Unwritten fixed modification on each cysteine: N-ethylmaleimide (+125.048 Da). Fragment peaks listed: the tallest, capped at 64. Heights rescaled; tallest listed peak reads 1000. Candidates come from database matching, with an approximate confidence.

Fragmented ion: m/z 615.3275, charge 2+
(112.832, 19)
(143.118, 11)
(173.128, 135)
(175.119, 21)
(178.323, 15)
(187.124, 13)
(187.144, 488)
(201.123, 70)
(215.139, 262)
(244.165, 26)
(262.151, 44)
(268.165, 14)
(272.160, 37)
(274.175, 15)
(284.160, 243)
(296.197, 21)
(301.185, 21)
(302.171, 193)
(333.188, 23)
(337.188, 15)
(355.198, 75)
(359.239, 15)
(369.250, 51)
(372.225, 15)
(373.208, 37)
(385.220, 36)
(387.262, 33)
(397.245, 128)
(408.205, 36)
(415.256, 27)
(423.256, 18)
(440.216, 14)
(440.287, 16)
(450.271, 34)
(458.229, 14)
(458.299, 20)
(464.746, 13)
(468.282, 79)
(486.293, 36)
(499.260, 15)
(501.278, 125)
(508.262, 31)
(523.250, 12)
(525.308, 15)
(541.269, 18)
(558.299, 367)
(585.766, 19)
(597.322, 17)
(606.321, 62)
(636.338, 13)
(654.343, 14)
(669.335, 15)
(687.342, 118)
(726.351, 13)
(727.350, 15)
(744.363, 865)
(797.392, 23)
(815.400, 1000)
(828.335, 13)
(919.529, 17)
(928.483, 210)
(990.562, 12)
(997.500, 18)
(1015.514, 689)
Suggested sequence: TLSIAGEGPAASR
Est. probability: 99%
Elemental formula: C51H88N16O19 | Monoisotopic mass: 1228.6412 Da | Explained intensity: 90% | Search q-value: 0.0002 | Residues the ladder does not order: T1-L2, P9-A10
Peaks accounted for:
175.119  y1
262.151  y2
333.188  y3
501.278  y5
558.299  y6
687.342  y7
744.363  y8
815.400  y9
408.205  y9++
928.483  y10
464.746  y10++
1015.514  y11
508.262  y11++
215.139  b2
302.171  b3
415.256  b4
486.293  b5
541.269  y6-NH3
669.335  y7-H2O
726.351  y8-H2O
797.392  y9-H2O
997.500  y11-H2O
499.260  y11-H2O++
284.160  b3-H2O
397.245  b4-H2O
468.282  b5-H2O
525.308  b6-H2O
654.343  b7-H2O
187.144  a2
274.175  a3
387.262  a4
458.299  a5
606.321  p-H2O++
173.128  internal-LS-CO
201.123  internal-LS
272.160  internal-SIA

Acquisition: Species listed for the study: Yarrowia lipolytica and Rhodotorula toruloides. Sample conditions: strain: IFO0880; material: cells; method: label-free data-dependent acquisition, Orbitrap Fusion Lumos. Proteolysis was carried out with trypsin. Which fragmentation method? HCD.